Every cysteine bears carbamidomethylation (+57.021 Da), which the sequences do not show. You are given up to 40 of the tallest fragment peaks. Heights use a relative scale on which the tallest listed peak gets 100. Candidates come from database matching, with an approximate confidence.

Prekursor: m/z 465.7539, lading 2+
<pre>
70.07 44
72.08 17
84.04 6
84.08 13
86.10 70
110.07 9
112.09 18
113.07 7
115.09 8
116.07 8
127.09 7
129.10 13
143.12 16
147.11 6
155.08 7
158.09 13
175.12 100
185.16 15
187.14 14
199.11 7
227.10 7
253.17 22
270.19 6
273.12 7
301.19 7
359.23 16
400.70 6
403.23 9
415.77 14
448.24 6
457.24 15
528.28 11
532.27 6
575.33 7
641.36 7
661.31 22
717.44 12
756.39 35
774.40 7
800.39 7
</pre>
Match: LREELDR
Confidence: medium
Fragment assignments: 84.04 is E-H2O immonium, 86.10 is L/I immonium, 112.09 is R-NH3 immonium, 158.09 is y1-NH3, 175.12 is y1, 253.17 is b2-NH3, 270.19 is b2, 273.12 is y2-NH3, 400.70 is y6-NH3++, 403.23 is y3, 457.24 is prec-NH3++, 528.28 is b4, 532.27 is y4, 641.36 is b5, 661.31 is y5, 756.39 is b6, 800.39 is y6-NH3

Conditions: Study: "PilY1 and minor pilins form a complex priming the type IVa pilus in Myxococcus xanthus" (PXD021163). This sample is of Myxococcus xanthus DK 1622 origin. enzyme=trypsin. Spectrometer: Q Exactive.